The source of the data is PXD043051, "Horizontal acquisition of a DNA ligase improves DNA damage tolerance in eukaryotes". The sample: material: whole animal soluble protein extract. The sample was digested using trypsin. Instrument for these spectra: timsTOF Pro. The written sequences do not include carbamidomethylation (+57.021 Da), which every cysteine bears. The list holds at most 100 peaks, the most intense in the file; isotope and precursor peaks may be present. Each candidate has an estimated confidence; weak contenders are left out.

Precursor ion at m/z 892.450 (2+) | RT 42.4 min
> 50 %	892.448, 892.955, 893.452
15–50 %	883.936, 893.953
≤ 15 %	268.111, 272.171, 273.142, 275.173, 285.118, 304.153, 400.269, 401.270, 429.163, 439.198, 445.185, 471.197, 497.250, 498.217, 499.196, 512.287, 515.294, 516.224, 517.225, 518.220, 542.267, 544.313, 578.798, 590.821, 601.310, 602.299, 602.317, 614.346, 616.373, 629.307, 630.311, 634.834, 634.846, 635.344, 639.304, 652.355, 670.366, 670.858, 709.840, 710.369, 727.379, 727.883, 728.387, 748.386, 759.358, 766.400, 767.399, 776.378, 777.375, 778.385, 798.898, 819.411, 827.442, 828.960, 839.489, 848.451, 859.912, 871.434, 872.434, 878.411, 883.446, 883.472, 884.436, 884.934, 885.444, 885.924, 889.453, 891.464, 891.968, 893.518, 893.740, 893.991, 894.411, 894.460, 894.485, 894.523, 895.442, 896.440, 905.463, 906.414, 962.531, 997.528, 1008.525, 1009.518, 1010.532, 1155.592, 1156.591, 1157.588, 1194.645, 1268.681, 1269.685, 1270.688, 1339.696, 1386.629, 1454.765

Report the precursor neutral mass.
With 1.00728 as the proton mass, (m/z − 1.00728) × 2 = 1782.885 Da.

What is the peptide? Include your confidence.
SGWNALFIENHDKPR, 99%

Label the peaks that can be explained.
- y2, 272.17
- y3, 400.27
- y3 isotope, 401.27
- b4, 445.19
- b5-H2O, 498.22
- b5-NH3, 499.20
- y4, 515.29
- b5, 516.22
- b5 isotope, 517.23
- a6, 601.31
- a6 isotope, 602.32
- b6, 629.31
- y10 2+, 634.85
- y5, 652.36
- y11 2+, 670.37
- y12 2+, 727.38
- y12 2+ isotope, 727.88
- y12 2+ 2nd isotope, 728.39
- y6-H2O, 748.39
- b7-NH3, 759.36
- y6, 766.40
- y6 isotope, 767.40
- b7, 776.38
- b7 isotope, 777.38
- b7 2nd isotope, 778.39
- b8-H2O, 871.43
- b8-H2O isotope, 872.43
- y7-NH3, 878.41
- prec-H2O 2+, 883.45
- prec-NH3 2+, 883.94
- prec-NH3 2+ isotope, 884.44
- prec-NH3 2+ 2nd isotope, 884.93
- prec-NH3 2+ 3rd isotope, 885.44
- b8, 889.45
- prec 2+, 892.45
- prec 2+ isotope, 892.96
- prec 2+ 2nd isotope, 893.45
- prec 2+ 3rd isotope, 893.95
- y7, 895.44
- y7 isotope, 896.44
- y8, 1008.53
- y9, 1155.59
- y9 isotope, 1156.59
- y9 2nd isotope, 1157.59
- y10, 1268.68
- y10 isotope, 1269.69
- y10 2nd isotope, 1270.69
- y11, 1339.70